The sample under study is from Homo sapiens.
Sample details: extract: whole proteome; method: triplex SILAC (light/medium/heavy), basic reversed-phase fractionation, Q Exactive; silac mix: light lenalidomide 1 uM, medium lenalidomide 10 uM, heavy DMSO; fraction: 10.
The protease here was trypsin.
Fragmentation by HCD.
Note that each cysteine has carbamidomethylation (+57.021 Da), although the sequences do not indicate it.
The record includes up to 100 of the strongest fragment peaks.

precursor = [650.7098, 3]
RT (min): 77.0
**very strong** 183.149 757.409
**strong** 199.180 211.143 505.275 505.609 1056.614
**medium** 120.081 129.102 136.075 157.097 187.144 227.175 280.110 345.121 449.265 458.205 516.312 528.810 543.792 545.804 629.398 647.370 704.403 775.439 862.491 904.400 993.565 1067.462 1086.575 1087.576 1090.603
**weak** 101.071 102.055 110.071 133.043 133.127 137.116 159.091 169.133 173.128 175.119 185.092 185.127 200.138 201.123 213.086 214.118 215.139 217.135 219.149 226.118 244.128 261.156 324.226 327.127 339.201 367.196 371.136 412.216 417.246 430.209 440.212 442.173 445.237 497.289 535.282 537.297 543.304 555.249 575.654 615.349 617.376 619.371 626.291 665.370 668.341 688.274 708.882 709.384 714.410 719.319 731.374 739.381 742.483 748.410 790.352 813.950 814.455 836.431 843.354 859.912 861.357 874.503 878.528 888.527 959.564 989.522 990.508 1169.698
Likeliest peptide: LLPLPSCLPALASSQVKR (confident, 99%)
Modified residues: only the fixed ones | Error: -2.9 ppm | Intensity explained: 36% | Cleavages seen: 13 of 17 | Protein: R3H domain-containing protein 4 (R3HDM4, Q96D70) | Precursor neutral mass: 1949.108 Da
Peak identities: [(101.071, "imm Q"), (133.043, "imm C(cam)"), (175.119, "y1"), (199.180, "a2"), (227.175, "b2"), (324.226, "b3"), (345.121, "PSC internal"), (458.205, "LPSC internal"), (528.810, "y10++"), (617.376, "y5"), (626.291, "PSCLPA internal"), (665.370, "y12++"), (668.341, "PLPSCL internal"), (704.403, "y6"), (708.882, "y13++"), (709.384, "y13++ isotope"), (748.410, "y14-H2O++"), (757.409, "y14++"), (775.439, "y7"), (813.950, "y15++"), (814.455, "y15++ isotope"), (888.527, "y8"), (959.564, "y9"), (1056.614, "y10"), (1169.698, "y11")]